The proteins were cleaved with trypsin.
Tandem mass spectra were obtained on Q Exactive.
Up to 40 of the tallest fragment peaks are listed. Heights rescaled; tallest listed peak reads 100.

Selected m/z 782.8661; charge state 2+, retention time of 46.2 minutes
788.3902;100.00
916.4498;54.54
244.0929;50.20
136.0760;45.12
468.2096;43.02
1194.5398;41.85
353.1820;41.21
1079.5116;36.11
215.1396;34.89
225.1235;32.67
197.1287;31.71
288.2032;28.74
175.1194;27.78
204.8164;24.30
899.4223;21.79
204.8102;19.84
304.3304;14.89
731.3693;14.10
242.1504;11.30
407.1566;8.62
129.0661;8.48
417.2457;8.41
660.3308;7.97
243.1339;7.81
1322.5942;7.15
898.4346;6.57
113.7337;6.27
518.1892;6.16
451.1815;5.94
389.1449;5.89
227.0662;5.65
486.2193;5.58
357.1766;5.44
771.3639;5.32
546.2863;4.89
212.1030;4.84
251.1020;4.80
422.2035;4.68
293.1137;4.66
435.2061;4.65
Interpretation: ELQDYQGANEEIR (0.99)
Formula: C65H101N19O26; Mass error: +0.7 ppm; Share of listed intensity explained: 82%; Bonds covered: 11 of 12; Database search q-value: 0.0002
Peak identities: int(GA) at 129.0661 | Imm-Y at 136.0760 | y1 at 175.1194 | a2 at 215.1396 | b2-H2O at 225.1235 | int(LQ) at 242.1504 | b2 at 243.1339 | int(QD) at 244.0929 | y2 at 288.2032 | b3-H2O at 353.1820 | int(LQD) at 357.1766 | int(QDY) at 407.1566 | y3 at 417.2457 | b4-H2O at 468.2096 | b4 at 486.2193 | y4 at 546.2863 | y5 at 660.3308 | y6 at 731.3693 | y7-NH3 at 771.3639 | y7 at 788.3902 | y8-H2O at 898.4346 | y8-NH3 at 899.4223 | y8 at 916.4498 | y9 at 1079.5116 | y10 at 1194.5398 | y11 at 1322.5942